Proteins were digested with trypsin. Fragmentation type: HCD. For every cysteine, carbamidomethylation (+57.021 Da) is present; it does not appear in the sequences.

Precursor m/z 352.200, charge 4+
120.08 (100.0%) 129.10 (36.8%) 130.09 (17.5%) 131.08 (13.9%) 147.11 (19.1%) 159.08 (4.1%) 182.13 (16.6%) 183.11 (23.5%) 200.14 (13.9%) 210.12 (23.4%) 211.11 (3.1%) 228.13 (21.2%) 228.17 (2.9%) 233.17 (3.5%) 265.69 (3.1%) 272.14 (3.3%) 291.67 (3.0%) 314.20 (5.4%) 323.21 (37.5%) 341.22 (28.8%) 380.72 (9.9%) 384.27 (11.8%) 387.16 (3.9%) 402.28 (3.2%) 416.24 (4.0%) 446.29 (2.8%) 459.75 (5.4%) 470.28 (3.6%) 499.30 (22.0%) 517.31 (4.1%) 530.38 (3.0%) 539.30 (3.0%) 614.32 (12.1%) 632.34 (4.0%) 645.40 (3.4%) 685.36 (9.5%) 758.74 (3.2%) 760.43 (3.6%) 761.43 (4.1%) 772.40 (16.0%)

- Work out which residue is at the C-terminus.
  Lysine [K].

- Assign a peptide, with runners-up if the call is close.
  {"QVLFSADDRVKK": "very strong, 99%"}

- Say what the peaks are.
  147.11 (y1+) | 530.38 (y4+) | 265.69 (y4++) | 645.40 (y5+) | 323.21 (y5++) | 760.43 (y6+) | 380.72 (y6++) | 416.24 (y7++) | 459.75 (y8++) | 228.13 (b2+) | 341.22 (b3+) | 129.10 (y1-H2O+) | 130.09 (y1-NH3+) | 314.20 (y5-H2O++) | 210.12 (b2-H2O+) | 211.11 (b2-NH3+) | 470.28 (b4-H2O+) | 200.14 (a2+) | 131.08 (SA-CO internal) | 159.08 (SA internal) | 228.17 (VK internal) | 272.14 (DR internal) | 384.27 (RVK internal) | 387.16 (DDR internal) | 499.30 (DRVK internal) | 120.08 (imm. F)